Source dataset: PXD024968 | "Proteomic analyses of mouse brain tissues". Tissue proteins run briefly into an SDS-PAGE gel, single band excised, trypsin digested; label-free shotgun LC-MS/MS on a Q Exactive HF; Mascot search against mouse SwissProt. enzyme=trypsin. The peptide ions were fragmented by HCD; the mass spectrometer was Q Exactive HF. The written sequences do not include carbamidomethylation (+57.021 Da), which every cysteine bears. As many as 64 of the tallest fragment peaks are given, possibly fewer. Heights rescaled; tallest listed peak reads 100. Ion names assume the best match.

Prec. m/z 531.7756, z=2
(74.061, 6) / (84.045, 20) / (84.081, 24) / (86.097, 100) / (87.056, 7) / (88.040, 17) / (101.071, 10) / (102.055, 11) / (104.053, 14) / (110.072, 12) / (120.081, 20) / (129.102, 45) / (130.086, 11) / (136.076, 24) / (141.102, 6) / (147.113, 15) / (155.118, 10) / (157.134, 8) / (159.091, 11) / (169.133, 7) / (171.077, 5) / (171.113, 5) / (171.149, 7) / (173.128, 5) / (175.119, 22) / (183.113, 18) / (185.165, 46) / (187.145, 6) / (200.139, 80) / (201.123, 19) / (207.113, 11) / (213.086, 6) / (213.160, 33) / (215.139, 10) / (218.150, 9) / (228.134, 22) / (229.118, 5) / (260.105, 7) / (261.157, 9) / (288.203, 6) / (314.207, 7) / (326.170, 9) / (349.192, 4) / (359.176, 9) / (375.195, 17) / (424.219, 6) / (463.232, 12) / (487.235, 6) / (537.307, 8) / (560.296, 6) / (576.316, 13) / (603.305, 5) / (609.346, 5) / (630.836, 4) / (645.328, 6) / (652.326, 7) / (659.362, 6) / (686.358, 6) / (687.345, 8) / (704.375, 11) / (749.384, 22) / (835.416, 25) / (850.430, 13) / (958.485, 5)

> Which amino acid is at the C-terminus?
Lysine [K].

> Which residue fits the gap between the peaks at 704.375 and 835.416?
Gap 131.041: methionine (M), residue mass 131.040.

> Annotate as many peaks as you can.
147.113: y1, 218.150: y2, 349.192: y3, 463.232: y4, 576.316: y5, 704.375: y6, 835.416: y7, 228.134: b2, 359.176: b3, 487.235: b4, 129.102: y1-H2O, 130.086: y1-NH3, 201.123: y2-NH3, 687.345: y6-NH3, 87.056: a1, 200.139: a2, 84.045: Q-NH3 immonium, 84.081: K-NH3 immonium, 86.097: L/I immonium, 101.071: Q immonium, 104.053: M immonium

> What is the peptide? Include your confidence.
NLMQLNMAK (very strong)
Further peaks fit a co-eluting peptide: VLTPDLYNK (2+), giving 213.160: b2, 261.157: y2, 314.207: b3, 424.219: y3, 537.307: y4, 652.326: y5, 749.384: y6, 850.430: y7